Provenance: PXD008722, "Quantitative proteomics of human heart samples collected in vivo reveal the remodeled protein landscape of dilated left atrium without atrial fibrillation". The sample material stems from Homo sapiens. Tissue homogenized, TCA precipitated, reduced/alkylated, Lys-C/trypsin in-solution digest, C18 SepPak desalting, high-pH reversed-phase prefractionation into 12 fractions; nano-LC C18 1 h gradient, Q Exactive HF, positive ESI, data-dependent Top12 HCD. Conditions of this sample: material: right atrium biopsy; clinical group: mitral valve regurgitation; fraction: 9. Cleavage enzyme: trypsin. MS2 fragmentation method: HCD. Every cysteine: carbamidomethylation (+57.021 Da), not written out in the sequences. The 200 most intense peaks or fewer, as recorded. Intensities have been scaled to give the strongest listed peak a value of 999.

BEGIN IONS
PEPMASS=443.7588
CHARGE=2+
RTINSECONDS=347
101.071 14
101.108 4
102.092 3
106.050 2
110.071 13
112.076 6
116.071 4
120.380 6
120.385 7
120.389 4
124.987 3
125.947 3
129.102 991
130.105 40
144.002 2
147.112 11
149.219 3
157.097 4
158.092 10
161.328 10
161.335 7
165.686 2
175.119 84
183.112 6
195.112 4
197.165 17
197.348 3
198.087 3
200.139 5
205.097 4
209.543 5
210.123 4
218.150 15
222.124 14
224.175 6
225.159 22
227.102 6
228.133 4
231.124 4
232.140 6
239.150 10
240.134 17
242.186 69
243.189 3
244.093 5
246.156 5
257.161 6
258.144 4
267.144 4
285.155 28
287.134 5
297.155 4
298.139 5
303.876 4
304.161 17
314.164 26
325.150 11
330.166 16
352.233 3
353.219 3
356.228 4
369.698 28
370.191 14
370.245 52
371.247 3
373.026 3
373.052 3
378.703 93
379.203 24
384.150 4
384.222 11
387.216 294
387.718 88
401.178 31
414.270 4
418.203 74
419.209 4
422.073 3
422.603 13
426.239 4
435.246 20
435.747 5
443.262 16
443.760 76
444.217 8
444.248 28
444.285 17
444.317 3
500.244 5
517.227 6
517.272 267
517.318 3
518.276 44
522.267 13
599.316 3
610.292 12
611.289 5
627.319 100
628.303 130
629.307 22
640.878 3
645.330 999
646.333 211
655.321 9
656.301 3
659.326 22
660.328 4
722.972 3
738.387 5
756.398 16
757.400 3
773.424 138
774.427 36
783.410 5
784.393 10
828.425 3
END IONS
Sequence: IKQVNER
Assignment confidence: near certain
Formula: C37H67N13O12 | Precursor mass error: -0.2 ppm | Bond coverage: 6 of 6 | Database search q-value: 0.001 | Precursor neutral mass: 885.503 Da | Residues the ladder does not order: none
Interpreted peaks: imm. Q 101.071, imm. K 101.108, y1-NH3 158.092, y1 175.119, QV-CO internal 200.139, b2-H2O 224.175, b2-NH3 225.159, QV internal 228.133, b2 242.186, b2 M+1 243.189, NE internal 244.093, KQ internal 257.161, y2-NH3 287.134, y2 304.161, y5-H2O++ 314.164, b3-H2O 352.233, b3-NH3 353.219, KQV internal 356.228, b3 370.245, b3 M+1 371.247, y6-NH3++ 378.703, y6-NH3++ M+1 379.203, y6++ 387.216, y6++ M+1 387.718, y3-NH3 401.178, y3 418.203, y3 M+1 419.209, precursor-NH3++ 435.246, precursor-NH3++ M+1 435.747, precursor++ 443.760, y4-NH3 500.244, y4 517.272, y4 M+1 518.276, y5-H2O 627.319, y5-NH3 628.303, y5-NH3 M+1 629.307, y5 645.330, y5 M+1 646.333, y6-NH3 756.398, y6-NH3 M+1 757.400, y6 773.424, y6 M+1 774.427